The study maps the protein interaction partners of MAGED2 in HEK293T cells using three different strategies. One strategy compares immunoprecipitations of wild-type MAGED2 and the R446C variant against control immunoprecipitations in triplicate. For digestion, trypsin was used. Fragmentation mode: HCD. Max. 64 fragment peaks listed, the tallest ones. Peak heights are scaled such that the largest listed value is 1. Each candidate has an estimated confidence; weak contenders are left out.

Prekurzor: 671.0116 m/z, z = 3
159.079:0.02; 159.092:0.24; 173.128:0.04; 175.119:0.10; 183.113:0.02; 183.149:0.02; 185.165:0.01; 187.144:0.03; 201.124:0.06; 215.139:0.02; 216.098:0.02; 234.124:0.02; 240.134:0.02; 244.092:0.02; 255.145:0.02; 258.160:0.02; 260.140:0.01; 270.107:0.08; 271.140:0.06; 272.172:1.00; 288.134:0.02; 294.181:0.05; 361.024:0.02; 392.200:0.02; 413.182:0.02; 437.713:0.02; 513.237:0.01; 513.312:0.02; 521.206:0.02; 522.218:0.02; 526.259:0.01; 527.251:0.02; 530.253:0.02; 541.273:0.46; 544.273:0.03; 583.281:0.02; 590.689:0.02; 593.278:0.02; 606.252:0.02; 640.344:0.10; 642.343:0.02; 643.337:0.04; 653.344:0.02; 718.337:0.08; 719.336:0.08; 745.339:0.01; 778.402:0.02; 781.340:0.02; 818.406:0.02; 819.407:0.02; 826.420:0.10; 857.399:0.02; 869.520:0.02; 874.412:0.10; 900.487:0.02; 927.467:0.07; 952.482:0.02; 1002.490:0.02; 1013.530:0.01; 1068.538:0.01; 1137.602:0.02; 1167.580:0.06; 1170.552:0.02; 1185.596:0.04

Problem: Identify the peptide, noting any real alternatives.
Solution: ISASNAVC(+57.02)APLTWVPGDPR
P(correct): 0.99

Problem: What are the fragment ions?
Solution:
y1 175.119
y2 272.172
y5 541.273
y5++ 271.140
y6 640.344
y7 826.420
y8 927.467
y10 1137.602
b2 201.124
b6 544.273
b7 643.337
b9 874.412
b12 1185.596
y2-NH3 255.145
y15-NH3++ 818.406
b2-H2O 183.113
b6-H2O 526.259
b6-NH3 527.251
b12-H2O 1167.580
a2 173.128
internal LT-CO 187.144
internal LT 215.139
internal TW-CO 260.140
internal PGD 270.107
internal TW 288.134
imm. W 159.092

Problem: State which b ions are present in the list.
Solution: b2, b6, b7, b9 and b12.

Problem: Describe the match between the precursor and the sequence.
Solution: The m/z should be 671.0070 in theory, so the error is +6.8 ppm.